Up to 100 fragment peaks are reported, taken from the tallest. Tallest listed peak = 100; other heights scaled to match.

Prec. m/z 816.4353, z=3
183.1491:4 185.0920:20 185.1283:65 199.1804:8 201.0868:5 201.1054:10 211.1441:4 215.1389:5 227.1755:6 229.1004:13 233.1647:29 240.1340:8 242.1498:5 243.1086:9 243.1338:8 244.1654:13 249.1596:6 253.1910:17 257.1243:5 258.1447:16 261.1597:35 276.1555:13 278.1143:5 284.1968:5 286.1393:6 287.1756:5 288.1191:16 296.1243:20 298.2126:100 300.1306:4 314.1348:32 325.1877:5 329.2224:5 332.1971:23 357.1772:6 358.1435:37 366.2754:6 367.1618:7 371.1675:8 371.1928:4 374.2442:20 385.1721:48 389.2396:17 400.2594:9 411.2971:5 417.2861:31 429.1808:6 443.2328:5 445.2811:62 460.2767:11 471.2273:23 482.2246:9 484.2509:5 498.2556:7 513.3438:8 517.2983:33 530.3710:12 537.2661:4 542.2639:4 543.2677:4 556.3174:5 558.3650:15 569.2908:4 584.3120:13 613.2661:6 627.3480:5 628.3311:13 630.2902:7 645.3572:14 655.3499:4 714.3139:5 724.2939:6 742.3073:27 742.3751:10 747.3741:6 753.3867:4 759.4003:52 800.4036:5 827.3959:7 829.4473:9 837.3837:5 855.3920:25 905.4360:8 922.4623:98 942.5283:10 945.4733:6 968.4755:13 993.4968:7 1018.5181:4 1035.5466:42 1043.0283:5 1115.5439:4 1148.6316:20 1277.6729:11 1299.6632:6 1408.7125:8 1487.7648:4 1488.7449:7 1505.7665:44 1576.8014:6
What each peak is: b3 = 298.2126 | y8 = 922.4623 | b2 = 185.1283 | b4 = 445.2811 | y7 = 759.4003 | int. PSEA = 385.1721 | y13 = 1505.7665 | y9 = 1035.5466 | int. PME = 358.1435 | int. LF = 261.1597 | y5 = 517.2983 | int. PSE = 314.1348 | a4 = 417.2861 | int. LF-CO = 233.1647 | int. PMEL = 471.2273 | int. PSE-H2O = 296.1243 | y10 = 1148.6316 | int. PS = 185.0920 | int. LLF = 374.2442 | y3 = 389.2396 | int. SEA = 288.1191 | y2-H2O = 258.1447 | b5 = 558.3650 | y6 = 645.3572 | y6-NH3 = 628.3311 | int. PM = 229.1004 | y2 = 276.1555 | int. PMELL = 584.3120 | a5 = 530.3710 | y4 = 460.2767 | y11 = 1277.6729 | int. PM-CO = 201.1054 | y7-NH3 = 742.3751 | b9 = 942.5283 | int. PSEAP = 482.2246 | int. NQ = 243.1086 | int. EL = 243.1338 | int. LL-CO = 199.1804 | y8-NH3 = 905.4360 | int. NQGA = 371.1675 | y12 = 1408.7125 | y18-NH3²⁺ = 993.4968 | y13-NH3 = 1488.7449 | y14 = 1576.8014 | int. LL = 227.1755 | int. PSEAPM = 613.2661 | int. EAPM = 429.1808 | int. PMELLY = 747.3741 | y17²⁺ = 945.4733 | b12 = 1299.6632 | y6-H2O = 627.3480 | int. EL-CO = 215.1389 | int. GAL = 242.1498 | int. QGA = 257.1243 | int. EA = 201.0868 | int. YN = 278.1143 | int. NQG = 300.1306 | y9-NH3 = 1018.5181 | int. IP = 211.1441 | y13-H2O = 1487.7648 | int. IP-CO = 183.1491 | y13²⁺ = 753.3867 | int. GALE = 371.1928
Best candidate: ALLFIPSEAPMELLYNQGALEK (99%)
Modifications: none
Chemical formula: C113H179N25O33S
Intensity explained: 80%
Cleavages seen: 17 of 21
Source protein: Chaperone protein HtpG (htpG, Q8KE61)
Residues: 272-293

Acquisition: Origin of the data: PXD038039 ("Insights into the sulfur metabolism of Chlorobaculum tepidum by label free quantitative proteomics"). The sample is from Chlorobaculum tepidum TLS. Sample details: material: whole cell lysate; time: 20 hours post incubation. The enzyme used for digestion was trypsin. How were the ions fragmented? By HCD.